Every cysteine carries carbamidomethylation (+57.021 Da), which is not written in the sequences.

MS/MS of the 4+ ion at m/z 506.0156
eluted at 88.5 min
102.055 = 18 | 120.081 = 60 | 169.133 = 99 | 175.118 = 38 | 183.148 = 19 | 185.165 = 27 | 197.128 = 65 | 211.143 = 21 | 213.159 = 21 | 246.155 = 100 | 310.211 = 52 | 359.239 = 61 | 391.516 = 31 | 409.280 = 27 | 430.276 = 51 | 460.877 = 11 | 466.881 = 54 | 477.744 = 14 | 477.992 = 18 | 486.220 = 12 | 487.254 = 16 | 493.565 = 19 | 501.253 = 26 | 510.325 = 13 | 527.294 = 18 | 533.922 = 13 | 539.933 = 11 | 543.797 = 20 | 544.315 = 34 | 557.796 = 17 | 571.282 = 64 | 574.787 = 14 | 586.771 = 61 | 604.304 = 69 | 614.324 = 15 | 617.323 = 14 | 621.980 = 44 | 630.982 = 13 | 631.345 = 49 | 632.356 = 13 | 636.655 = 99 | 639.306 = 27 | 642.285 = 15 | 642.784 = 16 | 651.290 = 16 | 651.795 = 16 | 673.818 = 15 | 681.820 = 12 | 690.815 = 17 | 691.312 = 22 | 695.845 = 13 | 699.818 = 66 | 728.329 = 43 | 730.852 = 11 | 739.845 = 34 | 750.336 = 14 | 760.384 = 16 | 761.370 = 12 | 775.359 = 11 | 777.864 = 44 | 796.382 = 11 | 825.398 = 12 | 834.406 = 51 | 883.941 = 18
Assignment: IPVLVTPEGGIFESNAIAR with a calcium ion in place of two protons (+37.947 Da) (unlocalised) (high)
Measured neutral mass: 2020.033 Da
Annotation:
175.118: y1
246.155: y2
359.239: y3
430.276: y4
544.315: y5
631.345: y6
760.384: y7
651.290: y12^2
699.818: y13^2
750.336: y14^2
477.744: y18^4
211.143: b2
310.211: b3
527.294: y5-NH3
614.324: y6-NH3
642.285: y12-H2O^2
642.784: y12-NH3^2
690.815: y13-H2O^2
691.312: y13-NH3^2
183.148: a2
409.280: internal PVLV
510.325: internal PVLVT
102.055: immonium E
120.081: immonium F
477.992: y18^4+i
651.795: y12^2+i

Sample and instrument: Taxon: Marchantia polymorpha. Conditions of this sample: run type: fraction series; material: thallus with rhizoids; pooled conditions: Tak-1, Tak-2, Mpfer-1, Mpmri-1; extract: strong cation exchange fractionation; fraction: SCX fraction 7. Protease for the digest: trypsin. Instrument used: Q Exactive Plus. Fragmentation used: HCD.